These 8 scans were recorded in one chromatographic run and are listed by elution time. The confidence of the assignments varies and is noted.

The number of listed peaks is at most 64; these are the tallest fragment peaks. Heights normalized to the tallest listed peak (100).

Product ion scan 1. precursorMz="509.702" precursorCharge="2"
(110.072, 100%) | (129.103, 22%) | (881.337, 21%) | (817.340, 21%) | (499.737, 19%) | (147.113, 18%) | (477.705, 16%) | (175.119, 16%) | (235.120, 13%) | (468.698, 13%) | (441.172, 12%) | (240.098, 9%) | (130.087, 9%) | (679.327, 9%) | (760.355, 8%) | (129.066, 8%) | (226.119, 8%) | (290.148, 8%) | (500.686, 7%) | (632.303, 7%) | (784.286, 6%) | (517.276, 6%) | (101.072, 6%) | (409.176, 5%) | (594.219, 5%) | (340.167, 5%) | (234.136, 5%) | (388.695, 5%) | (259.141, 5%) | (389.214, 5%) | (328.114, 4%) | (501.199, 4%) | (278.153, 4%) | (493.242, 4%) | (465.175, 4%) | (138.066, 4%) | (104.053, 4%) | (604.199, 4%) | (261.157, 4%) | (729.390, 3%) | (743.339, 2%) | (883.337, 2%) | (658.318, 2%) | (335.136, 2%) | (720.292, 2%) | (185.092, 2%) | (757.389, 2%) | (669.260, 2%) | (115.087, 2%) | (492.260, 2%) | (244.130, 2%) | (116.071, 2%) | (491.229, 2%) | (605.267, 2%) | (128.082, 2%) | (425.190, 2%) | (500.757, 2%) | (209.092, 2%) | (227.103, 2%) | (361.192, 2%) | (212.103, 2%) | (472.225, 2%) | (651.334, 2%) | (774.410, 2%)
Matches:
1. HPDDEM(+15.99)MK - 95%
Molecular formula: C40H63N11O16S2
Matched intensity: 57%
Peak labels: 104.05 [M immonium], 110.07 [H immonium], 129.10 [y1-H2O], 130.09 [y1-NH3], 147.11 [y1], 235.12 [b2], 278.15 [y2], 328.11 [internal PDD], 335.14 [y5++], 361.19 [y3-CH4SO], 409.18 [y7-CH4SO++], 425.19 [y3], 441.17 [y7++], 465.18 [b4], 477.71 [parent-CH4SO++], 594.22 [b5], 669.26 [y5], 720.29 [y6-CH4SO], 784.29 [y6], 817.34 [y7-CH4SO], 881.34 [y7]

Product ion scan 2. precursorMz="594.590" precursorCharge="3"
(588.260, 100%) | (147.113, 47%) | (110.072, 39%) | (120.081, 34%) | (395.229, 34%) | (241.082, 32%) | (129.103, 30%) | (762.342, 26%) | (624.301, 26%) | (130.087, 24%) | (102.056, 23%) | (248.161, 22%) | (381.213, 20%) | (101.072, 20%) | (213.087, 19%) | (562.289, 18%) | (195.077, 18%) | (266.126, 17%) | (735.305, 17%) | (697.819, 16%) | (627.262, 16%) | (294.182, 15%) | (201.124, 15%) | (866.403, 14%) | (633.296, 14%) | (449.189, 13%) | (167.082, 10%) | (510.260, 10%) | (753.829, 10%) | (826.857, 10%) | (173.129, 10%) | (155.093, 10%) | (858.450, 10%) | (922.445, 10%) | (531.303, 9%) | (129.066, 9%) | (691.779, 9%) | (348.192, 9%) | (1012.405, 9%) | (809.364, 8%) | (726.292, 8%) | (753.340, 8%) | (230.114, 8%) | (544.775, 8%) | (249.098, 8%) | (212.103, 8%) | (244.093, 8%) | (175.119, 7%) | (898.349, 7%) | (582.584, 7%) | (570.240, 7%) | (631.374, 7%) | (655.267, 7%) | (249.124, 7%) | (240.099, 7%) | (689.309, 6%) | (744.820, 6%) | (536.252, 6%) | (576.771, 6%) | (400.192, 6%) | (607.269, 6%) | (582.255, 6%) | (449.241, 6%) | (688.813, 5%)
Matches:
1. Q(+0.98)EEERQDGGQNESFK - 50%
2. QEEERQDGGQNESFK via the M+1 peak - 50%
A deamidated peptide is hard to tell from a heavier isotope of the unmodified one.
Peak labels (top candidate): 101.07 [Q immonium], 102.06 [a1], 120.08 [F immonium], 129.10 [y1-H2O], 130.09 [y1-NH3], 147.11 [y1], 241.08 [b2-H2O], 294.18 [y2], 381.21 [y3], 400.19 [internal RQD], 510.26 [y4], 607.27 [y5-NH3], 624.30 [y5], 633.30 [y11++], 655.27 [b5-H2O], 688.81 [y12-H2O++], 689.31 [y12-NH3++], 697.82 [y12++], 753.34 [y13-H2O++], 753.83 [y13-NH3++], 762.34 [y13++], 826.86 [y14++], 866.40 [y8], 898.35 [b7-H2O], 1012.41 [b9-H2O]

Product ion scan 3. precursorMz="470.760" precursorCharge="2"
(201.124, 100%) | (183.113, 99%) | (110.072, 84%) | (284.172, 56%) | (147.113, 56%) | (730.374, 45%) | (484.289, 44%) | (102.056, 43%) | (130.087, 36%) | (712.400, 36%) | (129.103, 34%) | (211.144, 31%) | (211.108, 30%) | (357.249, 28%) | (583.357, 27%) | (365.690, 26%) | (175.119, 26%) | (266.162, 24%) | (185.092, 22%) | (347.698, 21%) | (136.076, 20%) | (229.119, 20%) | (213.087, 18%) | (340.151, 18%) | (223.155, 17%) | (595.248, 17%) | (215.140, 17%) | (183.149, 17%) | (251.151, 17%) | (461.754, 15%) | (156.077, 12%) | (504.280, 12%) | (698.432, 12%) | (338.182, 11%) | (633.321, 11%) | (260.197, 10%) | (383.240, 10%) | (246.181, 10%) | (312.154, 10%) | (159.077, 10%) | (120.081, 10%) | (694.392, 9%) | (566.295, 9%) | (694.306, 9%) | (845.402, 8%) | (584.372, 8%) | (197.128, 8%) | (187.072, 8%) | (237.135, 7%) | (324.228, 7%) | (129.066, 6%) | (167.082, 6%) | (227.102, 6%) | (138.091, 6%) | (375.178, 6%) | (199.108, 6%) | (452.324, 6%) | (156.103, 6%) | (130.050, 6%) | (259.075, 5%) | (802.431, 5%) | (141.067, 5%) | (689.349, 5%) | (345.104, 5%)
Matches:
1. Q(+0.98)VEVTVHK - 99%
Molecular formula: C41H69N11O14
Matched intensity: 52%
Peak labels: 102.06 [a1], 110.07 [H immonium], 129.10 [y1-H2O], 130.09 [y1-NH3], 147.11 [y1], 201.12 [a2], 211.11 [b2-H2O], 229.12 [b2], 237.14 [internal VH], 266.16 [y2-H2O], 284.17 [y2], 338.18 [internal TVH], 340.15 [b3-H2O], 347.70 [y6-H2O++], 383.24 [y3], 461.75 [parent-H2O++], 484.29 [y4], 583.36 [y5], 694.39 [y6-H2O], 712.40 [y6]

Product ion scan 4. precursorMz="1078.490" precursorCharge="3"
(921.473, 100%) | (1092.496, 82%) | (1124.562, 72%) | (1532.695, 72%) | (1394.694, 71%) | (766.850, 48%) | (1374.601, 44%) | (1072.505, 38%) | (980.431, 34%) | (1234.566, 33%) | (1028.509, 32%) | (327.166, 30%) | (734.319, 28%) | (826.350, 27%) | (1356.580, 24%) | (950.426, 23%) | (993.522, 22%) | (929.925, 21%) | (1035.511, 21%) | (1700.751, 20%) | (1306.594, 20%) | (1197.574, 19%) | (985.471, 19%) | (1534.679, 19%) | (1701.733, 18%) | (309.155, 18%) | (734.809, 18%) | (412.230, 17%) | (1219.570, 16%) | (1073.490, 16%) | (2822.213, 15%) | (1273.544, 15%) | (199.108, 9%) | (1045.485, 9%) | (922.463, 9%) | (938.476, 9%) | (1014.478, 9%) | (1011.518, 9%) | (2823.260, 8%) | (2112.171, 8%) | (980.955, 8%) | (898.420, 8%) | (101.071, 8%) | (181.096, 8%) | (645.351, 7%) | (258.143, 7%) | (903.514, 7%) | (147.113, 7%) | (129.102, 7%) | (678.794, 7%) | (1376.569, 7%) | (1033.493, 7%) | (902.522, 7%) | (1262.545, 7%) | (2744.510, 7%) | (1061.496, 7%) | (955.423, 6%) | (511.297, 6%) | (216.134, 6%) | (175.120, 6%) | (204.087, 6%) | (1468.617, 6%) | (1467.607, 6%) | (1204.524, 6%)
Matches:
1. TNSDSALHQSTMTPTQPESFSSGSQDVHQK via the M+1 peak - 90%
Molecular formula: C132H206N40O53S
Matched intensity: 37%
Peak labels: 101.07 [Q immonium], 129.10 [y1-H2O], 147.11 [y1], 258.14 [y2-NH3], 309.16 [internal PTQ-H2O], 327.17 [internal PTQ], 412.23 [y3], 511.30 [y4], 678.79 [b13-H2O++], 766.85 [y14++], 929.93 [y17++], 955.42 [b18-NH3++], 985.47 [y9], 1072.51 [y10], 1219.57 [y11], 1273.54 [b12], 1306.59 [y12], 1356.58 [b13-H2O], 1374.60 [b13], 1532.70 [y14], 1534.68 [b29-H2O++], 1700.75 [b16]

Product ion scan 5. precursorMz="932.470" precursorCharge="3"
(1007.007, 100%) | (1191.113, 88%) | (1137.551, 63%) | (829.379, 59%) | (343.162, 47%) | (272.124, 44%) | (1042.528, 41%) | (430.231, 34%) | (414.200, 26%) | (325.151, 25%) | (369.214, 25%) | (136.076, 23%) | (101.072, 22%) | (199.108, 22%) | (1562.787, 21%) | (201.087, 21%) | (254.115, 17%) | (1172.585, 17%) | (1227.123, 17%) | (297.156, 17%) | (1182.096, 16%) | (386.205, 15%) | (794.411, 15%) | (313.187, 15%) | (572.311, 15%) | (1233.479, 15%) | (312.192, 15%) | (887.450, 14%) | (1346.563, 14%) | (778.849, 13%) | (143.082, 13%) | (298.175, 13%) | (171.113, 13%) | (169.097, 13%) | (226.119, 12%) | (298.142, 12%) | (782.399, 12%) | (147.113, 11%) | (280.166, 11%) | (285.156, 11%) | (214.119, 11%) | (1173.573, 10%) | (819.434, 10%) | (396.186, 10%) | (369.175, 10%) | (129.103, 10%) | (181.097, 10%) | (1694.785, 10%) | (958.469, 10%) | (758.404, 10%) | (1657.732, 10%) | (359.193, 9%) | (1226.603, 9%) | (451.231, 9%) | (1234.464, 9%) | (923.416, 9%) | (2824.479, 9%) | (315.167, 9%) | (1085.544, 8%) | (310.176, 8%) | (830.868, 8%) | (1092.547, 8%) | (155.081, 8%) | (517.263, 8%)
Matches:
1. EAAAAPTVAPGPAQPGHVSPTPATTSPGEK via the M+1 peak - 90%
Molecular formula: C121H192N34O42
Matched intensity: 66%
Peak labels: 101.07 [Q immonium], 129.10 [y1-H2O], 143.08 [internal AA], 147.11 [y1], 155.08 [internal PG], 169.10 [internal AP], 171.11 [internal VA], 181.10 [internal PT-H2O], 199.11 [internal PT], 201.09 [b2], 214.12 [internal AAA], 226.12 [internal QP], 254.12 [b3-H2O], 272.12 [b3], 280.17 [internal PTV-H2O], 285.16 [internal AAAA], 297.16 [internal PAQ], 298.18 [internal PTV], 315.17 [y3-H2O], 325.15 [b4-H2O], 343.16 [b4], 369.21 [internal APTV], 386.21 [a5], 396.19 [b5-H2O], 414.20 [b5], 430.23 [y4], 451.23 [internal PGPAQ], 517.26 [y5], 782.40 [b9], 887.45 [y9], 1007.01 [y21++], 1042.53 [y22++], 1085.54 [y11], 1172.59 [y12], 1182.10 [y25-H2O++], 1191.11 [y25++], 1562.79 [y16]

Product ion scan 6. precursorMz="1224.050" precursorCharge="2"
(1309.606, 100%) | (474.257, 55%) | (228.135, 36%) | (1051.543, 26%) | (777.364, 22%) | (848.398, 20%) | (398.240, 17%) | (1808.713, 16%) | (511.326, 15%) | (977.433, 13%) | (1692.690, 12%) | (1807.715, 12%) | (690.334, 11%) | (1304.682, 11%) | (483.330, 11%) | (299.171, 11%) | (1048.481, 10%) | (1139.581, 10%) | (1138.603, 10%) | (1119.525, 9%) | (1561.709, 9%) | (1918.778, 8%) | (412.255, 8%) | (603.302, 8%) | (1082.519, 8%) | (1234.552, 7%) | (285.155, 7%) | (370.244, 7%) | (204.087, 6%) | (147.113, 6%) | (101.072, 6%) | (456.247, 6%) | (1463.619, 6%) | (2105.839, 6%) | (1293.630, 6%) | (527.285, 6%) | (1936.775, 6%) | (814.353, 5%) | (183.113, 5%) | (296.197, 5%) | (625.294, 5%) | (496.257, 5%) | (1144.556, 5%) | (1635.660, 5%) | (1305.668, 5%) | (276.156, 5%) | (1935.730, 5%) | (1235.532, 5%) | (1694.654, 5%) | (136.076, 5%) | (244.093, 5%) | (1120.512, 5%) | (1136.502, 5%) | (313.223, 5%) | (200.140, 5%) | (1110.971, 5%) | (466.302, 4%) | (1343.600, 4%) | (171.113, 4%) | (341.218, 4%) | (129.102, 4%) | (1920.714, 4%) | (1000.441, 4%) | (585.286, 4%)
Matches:
1. GAVLGLQDGGDNDDAAEASSEPTEK via the M+1 peak - 90%
Molecular formula: C98H156N28O45
Matched intensity: 53%
Peak labels: 101.07 [a2], 129.10 [y1-H2O], 147.11 [y1], 171.11 [internal AV], 200.14 [a3], 228.14 [b3], 244.09 [internal QD], 276.16 [y2], 299.17 [internal GLQ], 313.22 [a4], 341.22 [b4], 370.24 [a5], 398.24 [b5], 412.26 [internal LGLQ], 456.25 [y4-H2O], 474.26 [y4], 483.33 [a6], 511.33 [b6], 585.29 [y5-H2O], 603.30 [y5], 690.33 [y6], 777.36 [y7], 848.40 [y8], 1048.48 [y10], 1119.53 [y11], 1234.55 [y12], 1463.62 [y14], 1635.66 [y16], 1692.69 [y17], 1807.72 [y18], 1808.71 [y18 isotope]

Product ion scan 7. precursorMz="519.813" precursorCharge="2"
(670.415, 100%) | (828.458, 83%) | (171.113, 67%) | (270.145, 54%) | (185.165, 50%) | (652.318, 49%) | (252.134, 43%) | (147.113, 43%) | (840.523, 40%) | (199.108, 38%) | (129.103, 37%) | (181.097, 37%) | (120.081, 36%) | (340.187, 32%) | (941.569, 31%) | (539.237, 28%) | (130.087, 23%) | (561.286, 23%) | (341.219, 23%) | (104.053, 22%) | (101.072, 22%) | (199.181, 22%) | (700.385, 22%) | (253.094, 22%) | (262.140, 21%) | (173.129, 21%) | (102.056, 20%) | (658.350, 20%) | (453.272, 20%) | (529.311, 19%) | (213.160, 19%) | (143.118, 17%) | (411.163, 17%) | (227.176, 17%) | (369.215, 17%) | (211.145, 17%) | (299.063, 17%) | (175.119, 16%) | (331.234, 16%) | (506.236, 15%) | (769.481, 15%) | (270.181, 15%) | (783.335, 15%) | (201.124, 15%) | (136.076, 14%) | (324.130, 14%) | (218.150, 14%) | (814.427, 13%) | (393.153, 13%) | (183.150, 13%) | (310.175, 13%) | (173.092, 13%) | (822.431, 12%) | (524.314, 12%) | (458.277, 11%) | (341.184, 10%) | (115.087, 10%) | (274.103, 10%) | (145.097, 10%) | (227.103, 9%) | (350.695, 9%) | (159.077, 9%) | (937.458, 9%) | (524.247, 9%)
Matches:
1. PTAVPLELAK - 99%
Molecular formula: C48H83N11O14
Matched intensity: 45%
Peak labels: 102.06 [E immonium], 129.10 [y1-H2O], 130.09 [y1-NH3], 147.11 [y1], 171.11 [a2], 181.10 [b2-H2O], 199.11 [b2], 201.12 [y2-NH3], 218.15 [y2], 252.13 [b3-H2O], 270.15 [b3], 331.23 [y3], 340.19 [internal PLE], 341.22 [a4], 369.22 [b4], 453.27 [internal PLEL], 670.42 [y6], 769.48 [y7], 840.52 [y8], 941.57 [y9]

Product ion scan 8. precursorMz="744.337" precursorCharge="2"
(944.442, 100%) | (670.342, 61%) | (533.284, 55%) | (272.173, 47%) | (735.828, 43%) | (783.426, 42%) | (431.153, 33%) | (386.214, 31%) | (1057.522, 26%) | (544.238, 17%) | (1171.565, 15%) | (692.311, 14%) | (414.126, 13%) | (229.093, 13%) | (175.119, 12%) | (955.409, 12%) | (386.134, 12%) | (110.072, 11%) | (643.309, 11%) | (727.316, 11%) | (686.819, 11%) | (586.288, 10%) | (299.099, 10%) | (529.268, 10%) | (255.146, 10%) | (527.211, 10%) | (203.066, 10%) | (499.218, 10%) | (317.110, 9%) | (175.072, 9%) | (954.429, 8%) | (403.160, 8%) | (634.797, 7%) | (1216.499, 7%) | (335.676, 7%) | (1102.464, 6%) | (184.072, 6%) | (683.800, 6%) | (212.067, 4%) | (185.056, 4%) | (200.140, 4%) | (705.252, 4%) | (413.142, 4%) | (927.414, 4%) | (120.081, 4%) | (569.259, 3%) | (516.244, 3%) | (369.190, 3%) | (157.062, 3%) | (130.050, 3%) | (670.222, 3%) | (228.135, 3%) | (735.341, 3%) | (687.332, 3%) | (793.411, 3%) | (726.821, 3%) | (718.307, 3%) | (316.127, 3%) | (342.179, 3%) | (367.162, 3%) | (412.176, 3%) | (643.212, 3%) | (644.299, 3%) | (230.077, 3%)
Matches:
1. DSNNLC(+57.02)LHFN(+0.98)PR - 85%
2. DSNN(+0.98)LC(+57.02)LHFNPR - 10%
The site of the modification is ambiguous.
Molecular formula: C62H94N20O21S
Matched intensity: 59%
Peak labels (top candidate): 110.07 [H immonium], 120.08 [F immonium], 175.07 [a2], 175.12 [y1], 185.06 [b2-H2O], 200.14 [internal NL-CO], 203.07 [b2], 228.14 [internal NL], 229.09 [internal NN], 255.15 [y2-NH3], 272.17 [y2], 299.10 [b3-H2O], 316.13 [internal SNN], 317.11 [b3], 342.18 [internal NNL], 369.19 [y3-H2O], 403.16 [a4], 413.14 [b4-H2O], 414.13 [b4-NH3], 431.15 [b4], 516.24 [a5], 527.21 [b5-NH3], 529.27 [y8++], 544.24 [b5], 586.29 [y9++], 634.80 [y10-NH3++], 643.31 [y10++], 735.34 [parent-H2O++], 735.83 [parent-NH3++], 927.41 [y7-NH3], 944.44 [y7], 1057.52 [y8], 1171.57 [y9], 1216.50 [b10]

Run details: Species of origin: Homo sapiens. Ions fragmented via HCD.